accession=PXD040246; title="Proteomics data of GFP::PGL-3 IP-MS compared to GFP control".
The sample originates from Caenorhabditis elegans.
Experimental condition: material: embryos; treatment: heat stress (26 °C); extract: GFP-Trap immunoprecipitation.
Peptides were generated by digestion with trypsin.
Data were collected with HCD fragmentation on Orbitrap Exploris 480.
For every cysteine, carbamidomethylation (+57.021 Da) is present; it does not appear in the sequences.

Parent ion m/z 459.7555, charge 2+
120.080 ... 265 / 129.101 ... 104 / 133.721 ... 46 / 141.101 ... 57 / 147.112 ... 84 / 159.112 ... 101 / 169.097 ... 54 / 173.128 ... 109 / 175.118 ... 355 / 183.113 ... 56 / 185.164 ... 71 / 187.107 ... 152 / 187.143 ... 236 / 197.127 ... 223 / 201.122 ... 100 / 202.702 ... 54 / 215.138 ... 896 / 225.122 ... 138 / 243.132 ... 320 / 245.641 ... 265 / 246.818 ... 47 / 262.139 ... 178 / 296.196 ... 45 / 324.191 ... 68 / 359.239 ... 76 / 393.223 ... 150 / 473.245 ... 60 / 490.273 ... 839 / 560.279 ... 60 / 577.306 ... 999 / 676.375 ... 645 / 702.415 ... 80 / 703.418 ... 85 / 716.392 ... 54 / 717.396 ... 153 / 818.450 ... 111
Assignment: ELVSPAFR
Certainty: 0.99
Modifications: none | Precursor mass error: -0.7 ppm | Bonds covered: 5 of 7 | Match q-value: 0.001 | Source protein: Proteasome activator complex subunit 4 (C14C10.5, Q17971) | Location: 458-465 | Residues the ladder does not order: E1-L2, A6-F7
Assignments:
* 175.118 = y1
* 393.223 = y3
* 490.273 = y4
* 245.641 = y4 2+
* 577.306 = y5
* 676.375 = y6
* 243.132 = b2
* 473.245 = y4-NH3
* 560.279 = y5-NH3
* 225.122 = b2-H2O
* 324.191 = b3-H2O
* 215.138 = a2
* 141.101 = int PA-CO
* 159.112 = int VS-CO
* 169.097 = int PA
* 187.107 = int VS
* 120.080 = F immonium